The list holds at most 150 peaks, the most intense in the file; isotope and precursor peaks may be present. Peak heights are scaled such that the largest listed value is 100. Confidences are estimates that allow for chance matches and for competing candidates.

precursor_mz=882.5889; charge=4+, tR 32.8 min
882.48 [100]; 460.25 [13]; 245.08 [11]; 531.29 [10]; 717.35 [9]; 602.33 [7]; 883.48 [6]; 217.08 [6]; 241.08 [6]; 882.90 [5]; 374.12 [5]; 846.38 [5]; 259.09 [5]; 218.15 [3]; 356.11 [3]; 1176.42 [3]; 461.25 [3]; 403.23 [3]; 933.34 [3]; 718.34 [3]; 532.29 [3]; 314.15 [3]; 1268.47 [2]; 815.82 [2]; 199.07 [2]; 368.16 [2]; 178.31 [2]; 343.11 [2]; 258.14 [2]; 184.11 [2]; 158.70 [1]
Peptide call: DEEEADKDEDEDEEDDKEEEEEEDAAGGQAK
How sure: 0.90
Mods: none | Elemental formula: C136H203N35O75 | Precursor mass error: +3.3 ppm | Backbone bonds with an ion: 9 of 30 | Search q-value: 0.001 | Source protein: Calreticulin (CALR, A0A6J2CJ89) | Location: 378-408 | Measured neutral mass: 3526.326 Da
Peak annotations: 217.08 a2, 218.15 y2, 241.08 int EE-H2O, 245.08 b2, 258.14 int KE, 259.09 int EE, 314.15 int AGGQ, 356.11 b3-H2O, 374.12 b3, 403.23 y4, 460.25 y5, 461.25 y5 13C, 531.29 y6, 532.29 y6 13C, 602.33 y7, 717.35 y8, 1176.42 b10

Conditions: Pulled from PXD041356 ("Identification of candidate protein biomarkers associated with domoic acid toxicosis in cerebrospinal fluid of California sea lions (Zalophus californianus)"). The sample was sourced from Zalophus californianus. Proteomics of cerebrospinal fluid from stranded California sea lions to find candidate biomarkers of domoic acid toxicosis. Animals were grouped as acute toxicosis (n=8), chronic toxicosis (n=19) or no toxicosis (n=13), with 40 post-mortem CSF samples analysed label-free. Sample details: material: cerebrospinal fluid; setting: stranded animals in rehabilitation, collected post-mortem. The peptides come from proteins digested with trypsin. These spectra were measured on Orbitrap Fusion Lumos.